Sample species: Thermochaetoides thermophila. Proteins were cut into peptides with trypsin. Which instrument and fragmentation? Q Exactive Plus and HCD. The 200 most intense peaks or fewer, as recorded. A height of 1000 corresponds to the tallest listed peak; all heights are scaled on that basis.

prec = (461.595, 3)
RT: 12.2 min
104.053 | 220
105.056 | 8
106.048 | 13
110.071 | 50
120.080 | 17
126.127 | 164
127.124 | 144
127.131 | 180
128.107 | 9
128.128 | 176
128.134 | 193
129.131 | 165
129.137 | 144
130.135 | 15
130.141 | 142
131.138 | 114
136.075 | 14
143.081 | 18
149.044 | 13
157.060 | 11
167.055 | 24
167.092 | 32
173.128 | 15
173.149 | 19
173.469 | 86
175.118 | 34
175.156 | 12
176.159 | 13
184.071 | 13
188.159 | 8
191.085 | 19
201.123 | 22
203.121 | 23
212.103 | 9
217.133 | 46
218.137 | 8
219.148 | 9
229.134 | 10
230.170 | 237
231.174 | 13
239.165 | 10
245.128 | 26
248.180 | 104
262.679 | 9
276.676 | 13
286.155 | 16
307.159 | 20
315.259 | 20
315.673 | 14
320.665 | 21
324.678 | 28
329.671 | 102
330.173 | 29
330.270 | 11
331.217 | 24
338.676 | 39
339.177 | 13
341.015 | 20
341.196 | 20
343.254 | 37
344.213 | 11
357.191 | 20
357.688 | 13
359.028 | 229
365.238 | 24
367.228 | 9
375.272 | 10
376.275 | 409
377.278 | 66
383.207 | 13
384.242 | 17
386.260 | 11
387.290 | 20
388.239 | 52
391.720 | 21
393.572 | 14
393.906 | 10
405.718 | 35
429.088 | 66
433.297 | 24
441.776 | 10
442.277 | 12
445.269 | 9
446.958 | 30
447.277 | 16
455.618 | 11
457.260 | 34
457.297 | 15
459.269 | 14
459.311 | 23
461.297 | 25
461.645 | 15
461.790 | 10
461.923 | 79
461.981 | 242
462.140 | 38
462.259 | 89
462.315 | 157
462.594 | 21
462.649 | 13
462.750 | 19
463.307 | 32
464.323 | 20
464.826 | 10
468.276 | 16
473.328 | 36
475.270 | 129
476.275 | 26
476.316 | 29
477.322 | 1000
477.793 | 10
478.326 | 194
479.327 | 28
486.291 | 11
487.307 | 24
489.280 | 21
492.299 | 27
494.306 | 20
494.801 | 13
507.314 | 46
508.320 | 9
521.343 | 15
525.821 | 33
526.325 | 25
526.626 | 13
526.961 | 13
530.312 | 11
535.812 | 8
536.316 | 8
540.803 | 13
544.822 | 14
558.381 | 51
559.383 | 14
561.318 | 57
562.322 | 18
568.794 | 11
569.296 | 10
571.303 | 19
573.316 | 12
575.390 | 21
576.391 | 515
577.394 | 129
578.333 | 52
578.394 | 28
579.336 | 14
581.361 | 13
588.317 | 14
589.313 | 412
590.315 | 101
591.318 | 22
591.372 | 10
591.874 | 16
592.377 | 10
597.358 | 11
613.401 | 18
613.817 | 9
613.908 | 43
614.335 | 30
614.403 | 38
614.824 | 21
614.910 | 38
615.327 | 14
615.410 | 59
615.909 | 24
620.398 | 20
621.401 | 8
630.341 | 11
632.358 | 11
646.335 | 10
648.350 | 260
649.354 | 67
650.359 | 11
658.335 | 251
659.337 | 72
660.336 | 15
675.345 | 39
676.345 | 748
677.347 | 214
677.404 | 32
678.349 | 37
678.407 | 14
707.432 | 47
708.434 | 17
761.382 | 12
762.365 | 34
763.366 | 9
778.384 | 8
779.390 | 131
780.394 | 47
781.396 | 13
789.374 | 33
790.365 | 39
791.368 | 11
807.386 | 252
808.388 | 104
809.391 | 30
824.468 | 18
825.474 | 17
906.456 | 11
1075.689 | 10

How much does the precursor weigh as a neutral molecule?
The neutral mass is 1381.763 Da, from (m/z − 1.00728) × 3.

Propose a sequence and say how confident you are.
(tmt)-TGSNSMVTK(tmt)
Posterior probability: 99%

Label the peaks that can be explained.
y(1)+ at 376.28 | y(2)+ at 477.32 | y(2)++ at 239.17 | y(3)+ at 576.39 | y(4)+ at 707.43 | b(1)+ at 331.22 | b(2)+ at 388.24 | b(3)+ at 475.27 | b(4)+ at 589.31 | b(5)+ at 676.35 | b(6)+ at 807.39 | b(7)+ at 906.46 | y(2)-H2O+ at 459.31 | y(3)-H2O+ at 558.38 | b(3)-H2O+ at 457.26 | b(4)-H2O+ at 571.30 | b(5)-H2O+ at 658.34 | b(6)-H2O+ at 789.37 | b(6)-NH3+ at 790.37 | a(3)+ at 447.28 | a(4)+ at 561.32 | a(5)+ at 648.35 | a(6)+ at 779.39 | int VT-CO at 173.13 | int VT at 201.12 | imm M at 104.05 | intact tag at 230.17 | tag reporter at 126.13 | tag reporter at 127.12 | tag reporter at 127.13 | tag reporter at 128.13 | tag reporter at 128.13 | tag reporter at 129.13 | tag reporter at 129.14 | tag reporter at 130.14 | tag reporter at 130.14 | tag reporter at 131.14 | imm M isotope at 105.06 | intact tag isotope at 231.17 | y(1)+ isotope at 377.28 | b(3)+ isotope at 476.28 | y(2)+ isotope at 478.33 | y(2)+ 2nd isotope at 479.33 | y(3)-H2O+ isotope at 559.38 | a(4)+ isotope at 562.32 | y(3)+ isotope at 577.39 | y(3)+ 2nd isotope at 578.39 | b(4)+ isotope at 590.32 | b(4)+ 2nd isotope at 591.32 | a(5)+ isotope at 649.35 | a(5)+ 2nd isotope at 650.36 | b(5)-H2O+ isotope at 659.34 | b(5)-H2O+ 2nd isotope at 660.34 | b(5)+ isotope at 677.35 | b(5)+ 2nd isotope at 678.35 | y(4)+ isotope at 708.43 | a(6)+ isotope at 780.39 | a(6)+ 2nd isotope at 781.40 | b(6)-NH3+ isotope at 791.37 | b(6)+ isotope at 808.39 | b(6)+ 2nd isotope at 809.39